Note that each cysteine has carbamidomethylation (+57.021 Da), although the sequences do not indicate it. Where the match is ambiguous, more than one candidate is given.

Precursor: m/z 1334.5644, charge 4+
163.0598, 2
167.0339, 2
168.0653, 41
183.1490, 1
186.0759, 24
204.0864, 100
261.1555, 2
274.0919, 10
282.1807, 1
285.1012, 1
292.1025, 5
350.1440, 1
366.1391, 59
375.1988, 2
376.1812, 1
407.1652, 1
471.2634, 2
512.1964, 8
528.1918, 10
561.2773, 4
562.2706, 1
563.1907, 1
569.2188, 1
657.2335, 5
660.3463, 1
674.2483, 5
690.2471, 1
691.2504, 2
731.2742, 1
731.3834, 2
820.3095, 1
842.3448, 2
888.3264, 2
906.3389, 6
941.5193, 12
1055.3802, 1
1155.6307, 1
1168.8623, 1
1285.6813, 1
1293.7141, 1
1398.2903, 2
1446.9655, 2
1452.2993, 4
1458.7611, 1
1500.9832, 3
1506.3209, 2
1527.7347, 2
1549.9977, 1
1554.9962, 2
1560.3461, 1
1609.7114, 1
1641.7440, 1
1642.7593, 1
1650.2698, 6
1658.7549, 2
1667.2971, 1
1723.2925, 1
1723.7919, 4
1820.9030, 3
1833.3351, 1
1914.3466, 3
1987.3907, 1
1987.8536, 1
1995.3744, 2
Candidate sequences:
1. M[+15.9949]HYDQSQPPYYNVTAMNVPIAVWNGGK, glycosylated (about 2239 Da of glycan, composition uncertain), probability 0.90
Measured neutral mass: 5334.228 Da
Peak assignments:
* 261.1555 = y3
* 375.1988 = y4
* 561.2773 = y5
* 660.3463 = y6
* 731.3834 = y7
* 941.5193 = y9
* 471.2634 = y9^2
* 1285.6813 = y12
* 285.1012 = b2
* 563.1907 = b4
* 691.2504 = b5
* 906.3389 = b7
* 842.3448 = b7-64
* 888.3264 = b7-18
* 168.0653 = HexNAc-2H2O oxonium
* 186.0759 = HexNAc-H2O oxonium
* 204.0864 = HexNAc oxonium
* 366.1391 = HexHexNAc oxonium
* 512.1964 = HexHexNAcFuc oxonium
* 528.1918 = Hex2HexNAc oxonium
* 1650.2698 = Y1^2
* 1723.2925 = Y1+Fuc^2
* 282.1807 = internal-PIA
* 1723.7919 = Y1+Fuc^2+i

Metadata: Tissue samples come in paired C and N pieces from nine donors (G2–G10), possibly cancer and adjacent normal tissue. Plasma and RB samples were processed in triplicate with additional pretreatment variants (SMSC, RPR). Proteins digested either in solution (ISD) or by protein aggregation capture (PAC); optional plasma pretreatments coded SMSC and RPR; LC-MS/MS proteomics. The digestion used trypsin. Fragmentation by HCD.